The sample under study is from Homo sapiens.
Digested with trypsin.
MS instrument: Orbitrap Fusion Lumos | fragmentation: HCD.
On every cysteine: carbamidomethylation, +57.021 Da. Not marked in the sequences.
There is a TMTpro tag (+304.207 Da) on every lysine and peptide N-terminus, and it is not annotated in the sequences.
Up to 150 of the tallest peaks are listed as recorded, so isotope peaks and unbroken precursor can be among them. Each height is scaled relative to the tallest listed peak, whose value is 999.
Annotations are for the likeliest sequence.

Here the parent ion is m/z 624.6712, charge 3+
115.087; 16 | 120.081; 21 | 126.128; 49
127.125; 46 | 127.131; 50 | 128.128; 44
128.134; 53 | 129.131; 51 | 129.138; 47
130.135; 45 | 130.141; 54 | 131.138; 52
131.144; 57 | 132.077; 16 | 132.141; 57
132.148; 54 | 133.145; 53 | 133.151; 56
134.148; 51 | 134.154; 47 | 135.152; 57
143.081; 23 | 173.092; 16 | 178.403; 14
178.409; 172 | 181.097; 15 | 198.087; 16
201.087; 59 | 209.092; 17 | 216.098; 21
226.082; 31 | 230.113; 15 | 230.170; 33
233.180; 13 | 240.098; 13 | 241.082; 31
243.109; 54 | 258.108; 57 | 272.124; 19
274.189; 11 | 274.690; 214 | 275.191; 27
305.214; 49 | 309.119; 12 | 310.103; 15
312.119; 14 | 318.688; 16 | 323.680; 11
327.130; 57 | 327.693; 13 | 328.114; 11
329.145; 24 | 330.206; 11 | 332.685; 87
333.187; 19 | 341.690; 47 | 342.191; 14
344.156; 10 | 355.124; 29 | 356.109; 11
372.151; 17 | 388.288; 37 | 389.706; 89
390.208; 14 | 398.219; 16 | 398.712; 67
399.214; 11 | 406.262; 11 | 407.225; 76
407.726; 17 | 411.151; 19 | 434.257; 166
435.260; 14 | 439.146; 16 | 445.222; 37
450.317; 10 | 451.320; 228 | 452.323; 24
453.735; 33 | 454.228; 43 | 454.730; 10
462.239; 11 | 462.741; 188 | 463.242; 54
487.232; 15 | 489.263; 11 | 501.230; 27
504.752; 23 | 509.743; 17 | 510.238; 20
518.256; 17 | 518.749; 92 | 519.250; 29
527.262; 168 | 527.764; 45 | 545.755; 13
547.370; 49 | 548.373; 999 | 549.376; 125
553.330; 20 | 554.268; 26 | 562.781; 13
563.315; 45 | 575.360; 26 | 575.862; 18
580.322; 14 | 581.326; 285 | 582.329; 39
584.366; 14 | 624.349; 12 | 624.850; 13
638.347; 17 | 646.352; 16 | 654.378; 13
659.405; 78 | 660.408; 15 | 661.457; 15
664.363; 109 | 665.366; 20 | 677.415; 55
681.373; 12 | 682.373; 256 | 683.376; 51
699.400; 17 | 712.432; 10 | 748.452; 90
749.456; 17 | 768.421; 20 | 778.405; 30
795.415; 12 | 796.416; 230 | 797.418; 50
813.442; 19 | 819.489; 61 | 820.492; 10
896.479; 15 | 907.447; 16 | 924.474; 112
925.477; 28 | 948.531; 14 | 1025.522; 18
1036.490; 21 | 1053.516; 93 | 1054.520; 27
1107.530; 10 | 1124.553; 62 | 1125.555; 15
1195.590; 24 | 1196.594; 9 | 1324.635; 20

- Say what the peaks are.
  y1 +K (451.320) | y2 +P (548.373) | y2++ (274.690) | y3 +E (677.415) | y4 +A (748.452) | y5 +A (819.489) | y6 +E (948.531) | b1 +E (434.257) | b2 +F (581.326) | b3 +T (682.373) | b4 +N (796.416) | b5 +Q (924.474) | b6 +E (1053.516) | b7 +A (1124.553) | b8 +A (1195.590) | b9 +E (1324.635) | y3-H2O (659.405) | y3-H2O++ (330.206) | b2-H2O (563.315) | b3-H2O (664.363) | b4-H2O (778.405) | b5-NH3 (907.447) | b6-NH3 (1036.490) | b7-NH3 (1107.530) | a1 (406.262) | a2 (553.330) | a3 (654.378) | a4 (768.421) | a5 (896.479) | a6 (1025.522) | AA-CO internal (115.087) | AA internal (143.081) | EA-CO internal (173.092) | TN-H2O internal (198.087) | EA internal (201.087) | TN internal (216.098) | QE-CO internal (230.113) | QE-H2O internal (240.098) | NQ internal (243.109) | QE internal (258.108) | EAA internal (272.124) | QEA internal (329.145) | TNQ internal (344.156) | NQE internal (372.151) | immonium F (120.081) | intact tag (305.214) | tag reporter (126.128) | tag reporter (127.125) | tag reporter (127.131) | tag reporter (128.128) | tag reporter (128.134) | tag reporter (129.131) | tag reporter (129.138) | tag reporter (130.135) | tag reporter (130.141) | tag reporter (131.138) | tag reporter (131.144) | tag reporter (132.141) | tag reporter (132.148) | tag reporter (133.145) | tag reporter (133.151) | tag reporter (134.148) | tag reporter (134.154) | tag reporter (135.152) | y2++ M+1 (275.191) | b1 M+1 (435.260) | y1 M+1 (452.323) | y2 M+1 (549.376) | b2 M+1 (582.329) | y3-H2O M+1 (660.408) | b3-H2O M+1 (665.366) | b3 M+1 (683.376) | y4 M+1 (749.456) | b4 M+1 (797.418) | y5 M+1 (820.492) | b5 M+1 (925.477) | b6 M+1 (1054.520) | b7 M+1 (1125.555) | b8 M+1 (1196.594)

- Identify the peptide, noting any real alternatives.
  #1 EFTNQEAAEPK [99%]